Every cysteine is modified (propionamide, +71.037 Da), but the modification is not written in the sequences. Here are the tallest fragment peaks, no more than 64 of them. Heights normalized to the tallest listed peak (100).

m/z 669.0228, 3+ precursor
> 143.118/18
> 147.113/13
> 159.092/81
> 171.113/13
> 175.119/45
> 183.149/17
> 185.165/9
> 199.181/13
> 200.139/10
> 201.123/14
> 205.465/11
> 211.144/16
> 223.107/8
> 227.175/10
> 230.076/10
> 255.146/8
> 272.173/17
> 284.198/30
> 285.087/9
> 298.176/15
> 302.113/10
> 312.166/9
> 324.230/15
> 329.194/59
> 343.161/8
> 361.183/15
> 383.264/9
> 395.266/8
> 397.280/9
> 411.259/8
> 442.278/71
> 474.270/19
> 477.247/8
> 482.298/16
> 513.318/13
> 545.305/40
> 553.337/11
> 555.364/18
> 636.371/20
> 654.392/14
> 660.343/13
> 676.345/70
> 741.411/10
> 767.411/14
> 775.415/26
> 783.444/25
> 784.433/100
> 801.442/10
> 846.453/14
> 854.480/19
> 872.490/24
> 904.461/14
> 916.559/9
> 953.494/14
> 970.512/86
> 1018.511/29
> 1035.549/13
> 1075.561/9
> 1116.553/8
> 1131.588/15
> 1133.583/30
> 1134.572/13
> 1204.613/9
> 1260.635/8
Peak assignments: 175.119: y1, 272.173: y2, 329.194: y3, 442.278: y4, 555.364: y5, 784.433: y7, 970.512: y8, 1133.583: y9, 1204.613: y10, 676.345: y11 2+, 298.176: b3, 411.259: b4, 482.298: b5, 553.337: b6, 872.490: b9, 1035.549: b10, 255.146: y2-NH3, 312.166: y3-NH3, 767.411: y7-NH3, 953.494: y8-NH3, 477.247: y8-NH3 2+, 1116.553: y9-NH3, 636.371: b7-H2O, 783.444: b8-H2O, 854.480: b9-H2O, 383.264: a4, 143.118: internal LG-CO, 171.113: internal LG, 183.149: internal PL-CO, 199.181: internal LL-CO, 211.144: internal PL, 227.175: internal LL, 230.076: internal DN, 284.198: internal ILG, 302.113: internal WD, 324.230: internal PLL, 343.161: internal DNI, 395.266: internal PLLA, 159.092: imm W
Peptide: SPLLAATFAYWDNILGPR
ID confidence: very high, 99%
Mods: none | Formula: C95H141N23O25 | Precursor error: -0.2 ppm | Organism: Homo sapiens | Neutral mass: 2004.047 Da | Stretches of unproven order: S1-L3, D12-N13

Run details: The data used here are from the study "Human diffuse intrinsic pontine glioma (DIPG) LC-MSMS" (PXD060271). Origin (species): Homo sapiens. The peptides come from proteins digested with trypsin. For these measurements the instrument was Q Exactive HF and fragmentation was done by HCD.